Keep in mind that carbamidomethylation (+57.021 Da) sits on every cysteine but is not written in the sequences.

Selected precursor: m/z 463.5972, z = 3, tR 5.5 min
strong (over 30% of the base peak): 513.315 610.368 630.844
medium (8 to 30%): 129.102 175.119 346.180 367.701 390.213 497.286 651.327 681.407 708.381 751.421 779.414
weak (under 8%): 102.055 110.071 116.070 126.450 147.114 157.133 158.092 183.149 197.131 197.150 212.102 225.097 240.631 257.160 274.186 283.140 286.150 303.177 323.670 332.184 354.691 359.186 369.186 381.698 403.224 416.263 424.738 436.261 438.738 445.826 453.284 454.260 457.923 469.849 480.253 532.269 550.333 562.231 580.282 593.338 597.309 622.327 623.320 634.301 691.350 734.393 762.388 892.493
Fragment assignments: 175.12: y1, 303.18: y2, 416.26: y3, 513.32: y4, 257.16: y4++, 610.37: y5, 681.41: y6, 892.49: y8, 630.84: y11++, 497.29: b4, 708.38: b6, 354.69: b6++, 779.41: b7, 390.21: b7++, 438.74: b8++, 158.09: y1-NH3, 286.15: y2-NH3, 593.34: y5-NH3, 622.33: y11-NH3++, 480.25: b4-NH3, 240.63: b4-NH3++, 691.35: b6-NH3, 346.18: b6-NH3++, 762.39: b7-NH3, 381.70: b7-NH3++, 751.42: a7, 457.92: p-NH3+++, 212.10: int(PN), 283.14: int(PNA), 369.19: int(PRD), 580.28: int(PRDPN)
Possible identities:
  KPRDPNAPPIQR	0.99
Elemental formula: C60H101N21O17
Calculated mass: 1387.7684 Da
Matched intensity: 82%
Bonds covered: 8 of 11
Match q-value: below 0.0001
Protein match: Hpc2-related domain-containing protein (SMACR_05931, A0A8S8ZI16)
Taxon: Sordaria macrospora
Stretches of unproven order: P2-D4, P5-N6

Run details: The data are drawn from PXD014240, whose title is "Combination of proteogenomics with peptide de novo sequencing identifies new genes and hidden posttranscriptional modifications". Biological source: Sordaria macrospora. Sample conditions: strain: R19027 (wild type); genotype: wild type; genome: PRJNA391581; material: mycelium; time: 7 days; medium: BMM liquid medium; method: trypsin digestion, pH 8. The digest was prepared with trypsin.